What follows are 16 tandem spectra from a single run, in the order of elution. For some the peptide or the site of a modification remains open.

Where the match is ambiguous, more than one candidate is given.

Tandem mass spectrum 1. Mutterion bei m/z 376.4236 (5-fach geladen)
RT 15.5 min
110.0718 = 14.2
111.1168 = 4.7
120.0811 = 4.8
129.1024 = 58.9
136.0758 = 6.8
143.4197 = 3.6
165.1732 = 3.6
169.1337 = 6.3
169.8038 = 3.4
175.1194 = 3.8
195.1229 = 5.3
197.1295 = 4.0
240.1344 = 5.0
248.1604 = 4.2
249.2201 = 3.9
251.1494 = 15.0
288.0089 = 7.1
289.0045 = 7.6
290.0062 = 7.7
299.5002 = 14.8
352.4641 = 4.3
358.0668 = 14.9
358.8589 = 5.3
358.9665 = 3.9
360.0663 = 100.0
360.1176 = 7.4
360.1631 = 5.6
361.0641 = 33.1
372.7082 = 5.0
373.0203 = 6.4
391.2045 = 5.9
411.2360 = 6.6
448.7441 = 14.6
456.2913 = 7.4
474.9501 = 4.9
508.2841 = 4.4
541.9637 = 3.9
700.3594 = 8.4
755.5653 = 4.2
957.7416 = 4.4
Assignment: unknown

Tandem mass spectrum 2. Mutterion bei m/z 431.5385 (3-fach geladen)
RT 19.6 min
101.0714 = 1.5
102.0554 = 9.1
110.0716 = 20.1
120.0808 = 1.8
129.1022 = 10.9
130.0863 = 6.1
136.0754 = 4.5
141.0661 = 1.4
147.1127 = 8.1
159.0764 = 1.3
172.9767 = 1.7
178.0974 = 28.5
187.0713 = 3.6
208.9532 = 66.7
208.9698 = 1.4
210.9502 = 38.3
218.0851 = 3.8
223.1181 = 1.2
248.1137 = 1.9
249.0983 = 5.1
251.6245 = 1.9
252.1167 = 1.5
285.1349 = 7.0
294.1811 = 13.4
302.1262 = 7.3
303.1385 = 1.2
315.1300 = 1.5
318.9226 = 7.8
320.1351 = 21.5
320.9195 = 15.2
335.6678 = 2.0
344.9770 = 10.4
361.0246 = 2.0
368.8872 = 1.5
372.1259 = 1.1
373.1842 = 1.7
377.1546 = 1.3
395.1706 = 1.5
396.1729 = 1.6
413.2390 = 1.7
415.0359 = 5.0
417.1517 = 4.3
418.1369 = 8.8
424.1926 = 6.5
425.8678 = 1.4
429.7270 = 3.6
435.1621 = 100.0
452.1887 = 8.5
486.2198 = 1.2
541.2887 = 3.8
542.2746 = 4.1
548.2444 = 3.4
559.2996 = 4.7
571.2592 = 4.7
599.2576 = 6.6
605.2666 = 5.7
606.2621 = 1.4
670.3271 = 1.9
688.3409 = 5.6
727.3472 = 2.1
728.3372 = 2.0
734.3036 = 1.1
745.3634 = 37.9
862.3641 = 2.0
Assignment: no reliable match

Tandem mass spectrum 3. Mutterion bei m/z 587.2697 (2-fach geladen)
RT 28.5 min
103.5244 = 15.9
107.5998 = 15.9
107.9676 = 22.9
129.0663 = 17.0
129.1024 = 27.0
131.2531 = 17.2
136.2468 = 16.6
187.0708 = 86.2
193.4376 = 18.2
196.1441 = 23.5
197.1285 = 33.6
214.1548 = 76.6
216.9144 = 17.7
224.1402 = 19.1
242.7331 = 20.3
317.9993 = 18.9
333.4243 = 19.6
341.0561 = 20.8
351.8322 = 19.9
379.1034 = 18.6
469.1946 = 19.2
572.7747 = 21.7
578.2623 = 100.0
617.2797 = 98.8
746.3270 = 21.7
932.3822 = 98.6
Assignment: QLGEEGPC[+57.0215]QR
Conf.: highly likely, 85%
Mass error: +0.4 ppm
Explained intensity: 57%
Protein match: Triggering receptor expressed on myeloid cells 2 (Trem2, Q99NH8)
Protein's organism: Mus musculus
Peak labels:
187.0708	int GE
214.1548	a(2)
224.1402	b(2)-H2O
578.2623	precursor-H2O++
617.2797	y(5)
746.3270	y(6)
932.3822	y(8)

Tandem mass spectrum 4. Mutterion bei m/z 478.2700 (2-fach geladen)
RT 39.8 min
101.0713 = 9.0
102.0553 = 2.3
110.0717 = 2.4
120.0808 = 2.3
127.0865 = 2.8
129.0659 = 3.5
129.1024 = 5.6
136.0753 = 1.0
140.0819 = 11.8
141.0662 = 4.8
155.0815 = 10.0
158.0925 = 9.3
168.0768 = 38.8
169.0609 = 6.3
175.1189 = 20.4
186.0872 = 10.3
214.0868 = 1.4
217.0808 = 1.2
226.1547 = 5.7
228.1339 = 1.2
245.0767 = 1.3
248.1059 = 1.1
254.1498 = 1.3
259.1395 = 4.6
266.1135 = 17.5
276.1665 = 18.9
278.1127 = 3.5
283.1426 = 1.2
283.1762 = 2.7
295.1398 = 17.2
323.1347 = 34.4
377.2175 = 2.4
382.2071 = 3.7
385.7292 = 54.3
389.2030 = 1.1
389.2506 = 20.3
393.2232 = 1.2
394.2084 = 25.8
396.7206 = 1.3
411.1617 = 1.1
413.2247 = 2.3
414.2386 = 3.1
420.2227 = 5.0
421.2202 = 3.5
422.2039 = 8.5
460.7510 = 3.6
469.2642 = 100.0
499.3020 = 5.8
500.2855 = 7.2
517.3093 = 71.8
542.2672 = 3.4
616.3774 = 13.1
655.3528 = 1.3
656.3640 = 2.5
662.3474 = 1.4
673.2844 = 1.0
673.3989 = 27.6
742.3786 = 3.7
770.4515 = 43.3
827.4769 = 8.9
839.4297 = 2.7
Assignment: QGPGVQITR
Conf.: almost certain, 99%
Mass error: +0.8 ppm
Explained intensity: 82%
Protein match: VPS10 domain-containing receptor SorCS2 (Sorcs2, Q9EPR5)
Protein's organism: Mus musculus
Peak labels:
101.0713	a(1)
127.0865	int GP-CO
155.0815	int GP
158.0925	a(2)
168.0768	b(2)-H2O
169.0609	b(2)-NH3
175.1189	y(1)
186.0872	b(2)
228.1339	int VQ
254.1498	int PGV
259.1395	y(2)-NH3
266.1135	b(3)-NH3
276.1665	y(2)
283.1426	b(3)
323.1347	b(4)-NH3
377.2175	y(7)-NH3++
382.2071	int PGVQ
385.7292	y(7)++
389.2506	y(3)
414.2386	y(8)++
421.2202	b(5)-H2O
422.2039	b(5)-NH3
469.2642	precursor-H2O++
499.3020	y(4)-H2O
500.2855	y(4)-NH3
517.3093	y(4)
616.3774	y(5)
673.3989	y(6)
770.4515	y(7)
827.4769	y(8)

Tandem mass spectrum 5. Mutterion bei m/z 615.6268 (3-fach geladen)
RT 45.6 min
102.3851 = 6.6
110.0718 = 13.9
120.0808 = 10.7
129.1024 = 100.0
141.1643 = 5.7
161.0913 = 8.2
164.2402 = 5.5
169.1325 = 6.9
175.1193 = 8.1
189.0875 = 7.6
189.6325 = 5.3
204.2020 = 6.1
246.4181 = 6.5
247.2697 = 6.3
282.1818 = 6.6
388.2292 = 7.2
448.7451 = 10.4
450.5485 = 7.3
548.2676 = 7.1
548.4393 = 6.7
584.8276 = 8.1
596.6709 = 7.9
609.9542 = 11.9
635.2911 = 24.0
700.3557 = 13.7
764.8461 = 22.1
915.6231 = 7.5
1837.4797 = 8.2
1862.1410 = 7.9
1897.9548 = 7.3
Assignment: TSKWEKTDSFSC[+57.0215]NVR
Conf.: highly likely, 90%
Mass error: +3.4 ppm
Explained intensity: 30%
Peak labels:
120.0808	F immonium
161.0913	a(2)
175.1193	y(1)
189.0875	b(2)
388.2292	y(3)
548.2676	y(4)
609.9542	precursor-NH3+++
635.2911	y(5)
764.8461	y(12)++

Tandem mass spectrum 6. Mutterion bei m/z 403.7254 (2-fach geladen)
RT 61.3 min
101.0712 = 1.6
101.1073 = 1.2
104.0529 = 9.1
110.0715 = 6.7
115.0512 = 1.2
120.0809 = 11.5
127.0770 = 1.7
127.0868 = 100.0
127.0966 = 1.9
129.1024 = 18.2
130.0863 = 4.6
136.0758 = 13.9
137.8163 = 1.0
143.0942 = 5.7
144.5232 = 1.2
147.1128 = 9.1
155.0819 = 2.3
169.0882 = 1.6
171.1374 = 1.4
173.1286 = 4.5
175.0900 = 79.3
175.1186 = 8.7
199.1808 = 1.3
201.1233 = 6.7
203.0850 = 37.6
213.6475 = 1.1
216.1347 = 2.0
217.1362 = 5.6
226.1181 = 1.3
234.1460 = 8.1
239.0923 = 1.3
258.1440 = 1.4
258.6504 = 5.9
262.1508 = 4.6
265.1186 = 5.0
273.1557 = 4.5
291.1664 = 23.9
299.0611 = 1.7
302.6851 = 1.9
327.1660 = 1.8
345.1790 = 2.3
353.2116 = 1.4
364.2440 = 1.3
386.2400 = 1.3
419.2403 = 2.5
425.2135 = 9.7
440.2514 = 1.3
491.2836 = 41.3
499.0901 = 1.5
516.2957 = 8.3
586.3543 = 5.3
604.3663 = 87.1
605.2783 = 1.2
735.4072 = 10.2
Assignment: no confident match

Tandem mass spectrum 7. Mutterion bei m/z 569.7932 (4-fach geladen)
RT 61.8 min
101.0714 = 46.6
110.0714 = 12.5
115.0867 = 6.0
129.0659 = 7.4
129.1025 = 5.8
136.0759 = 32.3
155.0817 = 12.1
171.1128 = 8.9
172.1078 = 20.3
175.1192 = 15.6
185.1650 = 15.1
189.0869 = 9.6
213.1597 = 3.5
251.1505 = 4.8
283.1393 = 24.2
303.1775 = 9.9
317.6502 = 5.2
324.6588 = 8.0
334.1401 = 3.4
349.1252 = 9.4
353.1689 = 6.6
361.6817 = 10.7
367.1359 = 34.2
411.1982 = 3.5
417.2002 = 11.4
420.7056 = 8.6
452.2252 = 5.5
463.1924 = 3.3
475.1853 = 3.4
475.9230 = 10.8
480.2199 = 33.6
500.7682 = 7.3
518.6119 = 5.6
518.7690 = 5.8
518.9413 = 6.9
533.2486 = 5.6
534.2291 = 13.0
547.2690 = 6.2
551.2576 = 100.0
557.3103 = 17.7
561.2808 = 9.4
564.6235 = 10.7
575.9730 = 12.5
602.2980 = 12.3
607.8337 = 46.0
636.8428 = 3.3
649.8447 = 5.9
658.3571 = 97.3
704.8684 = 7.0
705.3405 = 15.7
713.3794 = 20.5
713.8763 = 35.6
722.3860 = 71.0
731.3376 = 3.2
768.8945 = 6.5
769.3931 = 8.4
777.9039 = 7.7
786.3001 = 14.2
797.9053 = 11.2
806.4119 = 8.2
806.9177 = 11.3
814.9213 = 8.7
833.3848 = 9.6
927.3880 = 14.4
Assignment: DNHLAPGQQTTLRIEGNQGAR
Conf.: almost certain, 99%
Mass error: +0.9 ppm
Explained intensity: 73%
Protein match: Complement C3 (C3, P01027)
Protein's organism: Mus musculus
Peak labels:
101.0714	Q immonium
110.0714	H immonium
129.0659	int GA
155.0817	int PG
175.1192	y(1)
251.1505	int HL
283.1393	int PGQ
303.1775	y(3)
324.6588	b(6)++
349.1252	b(3)-H2O
353.1689	b(7)++
367.1359	b(3)
411.1982	int PGQQ
417.2002	b(8)++
452.2252	a(4)
463.1924	b(4)-NH3
480.2199	b(4)
500.7682	y(9)++
533.2486	b(5)-H2O
534.2291	b(5)-NH3
551.2576	b(5)
557.3103	y(10)++
575.9730	y(16)+++
602.2980	y(6)
607.8337	y(11)++
649.8447	y(12)-NH3++
658.3571	y(12)++
713.3794	y(13)-H2O++
713.8763	y(13)-NH3++
722.3860	y(13)++
731.3376	y(7)
777.9039	y(14)-NH3++
806.4119	y(15)-NH3++
806.9177	y(15)-NH3++ iso1
814.9213	y(15)++
833.3848	b(8)

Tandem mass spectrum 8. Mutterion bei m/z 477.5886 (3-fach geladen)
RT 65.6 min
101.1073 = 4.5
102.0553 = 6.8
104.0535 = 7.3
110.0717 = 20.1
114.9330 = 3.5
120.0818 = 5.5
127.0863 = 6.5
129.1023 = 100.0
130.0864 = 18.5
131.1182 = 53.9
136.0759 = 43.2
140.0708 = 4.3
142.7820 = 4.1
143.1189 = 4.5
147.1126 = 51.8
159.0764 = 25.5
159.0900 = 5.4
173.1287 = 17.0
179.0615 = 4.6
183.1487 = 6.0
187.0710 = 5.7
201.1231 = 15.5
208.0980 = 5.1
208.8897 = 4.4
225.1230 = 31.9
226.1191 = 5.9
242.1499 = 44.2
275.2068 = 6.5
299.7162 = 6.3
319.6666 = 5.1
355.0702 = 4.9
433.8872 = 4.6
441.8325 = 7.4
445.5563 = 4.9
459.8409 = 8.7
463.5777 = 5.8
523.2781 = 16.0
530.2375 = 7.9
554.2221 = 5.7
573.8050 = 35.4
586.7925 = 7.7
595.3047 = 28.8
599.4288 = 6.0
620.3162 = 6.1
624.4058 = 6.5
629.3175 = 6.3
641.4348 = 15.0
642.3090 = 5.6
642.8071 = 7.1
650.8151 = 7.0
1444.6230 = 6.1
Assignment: none found

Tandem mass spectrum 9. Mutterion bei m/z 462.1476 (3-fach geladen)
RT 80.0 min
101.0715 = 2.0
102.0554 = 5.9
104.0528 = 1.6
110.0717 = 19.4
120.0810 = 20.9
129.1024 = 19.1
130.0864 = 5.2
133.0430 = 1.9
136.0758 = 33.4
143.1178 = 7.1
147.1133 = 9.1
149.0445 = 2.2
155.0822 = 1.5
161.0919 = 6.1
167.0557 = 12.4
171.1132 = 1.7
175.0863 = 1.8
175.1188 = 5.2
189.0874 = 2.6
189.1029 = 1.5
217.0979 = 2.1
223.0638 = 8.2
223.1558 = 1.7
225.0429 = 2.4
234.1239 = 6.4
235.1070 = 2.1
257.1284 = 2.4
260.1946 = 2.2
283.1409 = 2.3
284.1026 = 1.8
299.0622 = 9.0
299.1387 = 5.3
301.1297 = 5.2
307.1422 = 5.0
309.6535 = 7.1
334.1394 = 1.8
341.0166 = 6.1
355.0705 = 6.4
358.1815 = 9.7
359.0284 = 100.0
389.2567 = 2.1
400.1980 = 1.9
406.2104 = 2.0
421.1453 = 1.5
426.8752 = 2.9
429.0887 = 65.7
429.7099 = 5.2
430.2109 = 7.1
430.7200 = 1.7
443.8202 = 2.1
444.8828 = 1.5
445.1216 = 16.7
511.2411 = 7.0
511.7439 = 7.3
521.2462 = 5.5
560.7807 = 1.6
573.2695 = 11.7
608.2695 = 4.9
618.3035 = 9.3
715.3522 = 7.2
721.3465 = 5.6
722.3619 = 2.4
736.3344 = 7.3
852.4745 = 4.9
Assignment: no reliable match

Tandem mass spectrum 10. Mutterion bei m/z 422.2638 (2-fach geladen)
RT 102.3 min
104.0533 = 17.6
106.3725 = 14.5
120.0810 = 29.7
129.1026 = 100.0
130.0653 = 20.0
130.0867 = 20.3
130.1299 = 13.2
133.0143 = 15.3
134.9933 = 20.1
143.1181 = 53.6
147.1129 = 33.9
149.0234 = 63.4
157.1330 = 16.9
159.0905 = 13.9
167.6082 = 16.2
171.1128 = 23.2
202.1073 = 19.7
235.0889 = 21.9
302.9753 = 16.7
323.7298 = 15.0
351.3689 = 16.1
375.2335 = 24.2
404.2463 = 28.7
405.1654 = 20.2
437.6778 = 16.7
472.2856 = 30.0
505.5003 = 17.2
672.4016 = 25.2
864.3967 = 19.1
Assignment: no peptide assigned

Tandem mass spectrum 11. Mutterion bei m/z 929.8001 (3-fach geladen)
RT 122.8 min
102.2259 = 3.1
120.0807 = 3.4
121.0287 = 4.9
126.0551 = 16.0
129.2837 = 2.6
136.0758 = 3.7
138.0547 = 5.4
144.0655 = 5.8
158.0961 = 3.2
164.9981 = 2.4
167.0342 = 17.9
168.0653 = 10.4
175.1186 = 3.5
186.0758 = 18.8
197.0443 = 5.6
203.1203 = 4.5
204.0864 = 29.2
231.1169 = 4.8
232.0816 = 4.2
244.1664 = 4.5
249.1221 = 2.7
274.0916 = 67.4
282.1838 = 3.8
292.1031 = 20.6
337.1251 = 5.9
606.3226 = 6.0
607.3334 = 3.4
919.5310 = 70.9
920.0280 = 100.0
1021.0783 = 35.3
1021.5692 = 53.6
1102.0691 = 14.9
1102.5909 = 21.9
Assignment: none found

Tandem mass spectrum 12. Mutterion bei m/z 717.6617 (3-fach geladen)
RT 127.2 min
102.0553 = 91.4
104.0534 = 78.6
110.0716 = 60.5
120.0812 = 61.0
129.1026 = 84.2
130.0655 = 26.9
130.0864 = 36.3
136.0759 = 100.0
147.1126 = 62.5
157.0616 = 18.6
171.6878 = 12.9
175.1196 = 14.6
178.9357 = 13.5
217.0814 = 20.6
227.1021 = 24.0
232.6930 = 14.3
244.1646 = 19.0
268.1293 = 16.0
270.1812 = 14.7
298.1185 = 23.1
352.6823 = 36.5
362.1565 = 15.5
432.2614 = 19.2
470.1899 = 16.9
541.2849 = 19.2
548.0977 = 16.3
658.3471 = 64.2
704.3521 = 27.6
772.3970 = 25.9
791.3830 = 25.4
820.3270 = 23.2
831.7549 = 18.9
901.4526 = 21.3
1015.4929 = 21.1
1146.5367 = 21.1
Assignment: EWTTTTGEVMNENPEWVK
Conf.: highly likely, 90%
Mass error: +0.3 ppm
Explained intensity: 49%
Protein match: Soluble calcium-activated nucleotidase 1 (Cant1, Q8VCF1)
Protein's organism: Mus musculus
Peak labels:
102.0553	a(1)
104.0534	M immonium
129.1026	y(1)-H2O
130.0864	y(1)-NH3
147.1126	y(1)
298.1185	b(2)-H2O
432.2614	y(3)
470.1899	int ENPE
658.3471	y(5)
772.3970	y(6)
901.4526	y(7)
1015.4929	y(8)
1146.5367	y(9)

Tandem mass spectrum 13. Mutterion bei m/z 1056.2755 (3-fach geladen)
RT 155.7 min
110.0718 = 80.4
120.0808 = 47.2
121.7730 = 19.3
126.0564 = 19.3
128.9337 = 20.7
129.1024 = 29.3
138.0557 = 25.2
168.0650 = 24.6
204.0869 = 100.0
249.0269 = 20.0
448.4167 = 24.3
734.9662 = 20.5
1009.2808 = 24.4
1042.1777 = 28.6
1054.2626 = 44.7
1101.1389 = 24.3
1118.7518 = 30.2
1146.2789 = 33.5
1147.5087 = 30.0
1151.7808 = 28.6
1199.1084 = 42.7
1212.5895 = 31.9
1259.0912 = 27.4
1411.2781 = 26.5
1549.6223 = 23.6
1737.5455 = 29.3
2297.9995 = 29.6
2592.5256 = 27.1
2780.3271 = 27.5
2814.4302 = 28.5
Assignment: unknown

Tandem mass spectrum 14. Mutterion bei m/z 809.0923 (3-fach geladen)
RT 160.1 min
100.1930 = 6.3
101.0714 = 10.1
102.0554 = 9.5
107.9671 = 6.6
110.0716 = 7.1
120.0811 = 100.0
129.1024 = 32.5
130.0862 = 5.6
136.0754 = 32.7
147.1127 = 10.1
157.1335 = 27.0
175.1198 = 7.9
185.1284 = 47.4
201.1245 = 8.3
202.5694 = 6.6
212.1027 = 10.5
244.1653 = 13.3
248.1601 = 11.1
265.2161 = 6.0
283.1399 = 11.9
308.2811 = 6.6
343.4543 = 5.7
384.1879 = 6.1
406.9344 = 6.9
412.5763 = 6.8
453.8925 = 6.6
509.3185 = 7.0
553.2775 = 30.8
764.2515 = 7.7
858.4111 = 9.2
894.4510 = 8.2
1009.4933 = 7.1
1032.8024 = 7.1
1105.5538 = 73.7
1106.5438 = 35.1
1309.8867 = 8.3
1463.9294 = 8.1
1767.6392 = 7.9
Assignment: unknown

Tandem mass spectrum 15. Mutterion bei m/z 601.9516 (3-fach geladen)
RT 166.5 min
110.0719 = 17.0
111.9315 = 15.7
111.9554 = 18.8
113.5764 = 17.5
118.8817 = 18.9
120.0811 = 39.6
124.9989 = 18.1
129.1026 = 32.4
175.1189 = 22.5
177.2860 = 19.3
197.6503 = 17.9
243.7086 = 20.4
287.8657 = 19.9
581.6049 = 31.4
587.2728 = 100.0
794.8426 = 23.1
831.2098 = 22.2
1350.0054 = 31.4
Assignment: unidentified

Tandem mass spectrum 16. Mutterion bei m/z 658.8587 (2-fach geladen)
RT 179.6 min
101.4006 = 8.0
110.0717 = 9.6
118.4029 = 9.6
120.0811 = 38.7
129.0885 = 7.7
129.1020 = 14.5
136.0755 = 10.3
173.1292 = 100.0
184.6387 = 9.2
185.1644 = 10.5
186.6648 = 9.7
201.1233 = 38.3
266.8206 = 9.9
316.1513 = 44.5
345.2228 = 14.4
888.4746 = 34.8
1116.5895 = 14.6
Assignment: SLDLDSIIDAVR
Conf.: more likely than not, 75%
Peak labels:
173.1292	a(2)
201.1233	b(2)
316.1513	b(3)
345.2228	y(3)
888.4746	y(8)
1116.5895	y(10)

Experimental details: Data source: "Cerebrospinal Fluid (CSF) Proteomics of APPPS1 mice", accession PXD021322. The biological source of the sample is Mus musculus. The study explores proteome changes in the cerebrospinal fluid of APPPS1 transgenic mice, a model of β-amyloidosis, across age and disease. The aim is to relate cerebrospinal fluid protein changes to disease-state microglia signatures. Sample conditions: material: cerebrospinal fluid; time: adult. Enzyme used for proteolysis: trypsin. Acquisition details: instrument Q Exactive, fragmentation HCD.